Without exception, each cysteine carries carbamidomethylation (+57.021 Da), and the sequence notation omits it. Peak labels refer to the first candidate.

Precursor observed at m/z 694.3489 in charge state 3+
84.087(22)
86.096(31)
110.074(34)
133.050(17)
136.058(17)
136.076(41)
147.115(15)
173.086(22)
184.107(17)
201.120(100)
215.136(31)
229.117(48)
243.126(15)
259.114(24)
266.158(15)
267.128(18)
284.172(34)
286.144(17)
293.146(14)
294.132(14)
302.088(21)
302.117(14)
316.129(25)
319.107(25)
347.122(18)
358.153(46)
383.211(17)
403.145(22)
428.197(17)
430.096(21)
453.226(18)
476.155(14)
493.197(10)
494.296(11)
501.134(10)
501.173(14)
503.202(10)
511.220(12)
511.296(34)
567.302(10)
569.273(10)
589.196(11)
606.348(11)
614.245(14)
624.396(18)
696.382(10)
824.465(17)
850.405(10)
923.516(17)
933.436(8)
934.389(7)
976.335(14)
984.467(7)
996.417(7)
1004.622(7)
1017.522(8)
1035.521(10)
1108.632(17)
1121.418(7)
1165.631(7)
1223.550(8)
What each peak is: 201.120 (a2), 229.117 (b2), 284.172 (y2), 511.296 (y5), 86.096 (imm(L/I)), 453.226 (b4-18), 923.516 (y9), 824.465 (y8), 1108.632 (y11), 147.115 (y1), 1165.631 (y12)
Possible identities:
* DIEIVGECGNAVEAIGAVHK, probability 90%
Mods: only the fixed ones; Formula: C88H145N25O31S; Monoisotopic mass: 2080.0259 Da; Neutral mass: 2080.025 Da

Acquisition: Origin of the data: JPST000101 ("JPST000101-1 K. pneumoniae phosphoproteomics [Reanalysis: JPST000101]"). Sample organism: Klebsiella pneumoniae. Experimental condition: extract: phosphopeptide enrichment. Proteins were cut into peptides with trypsin. Instrument: TripleTOF 5600.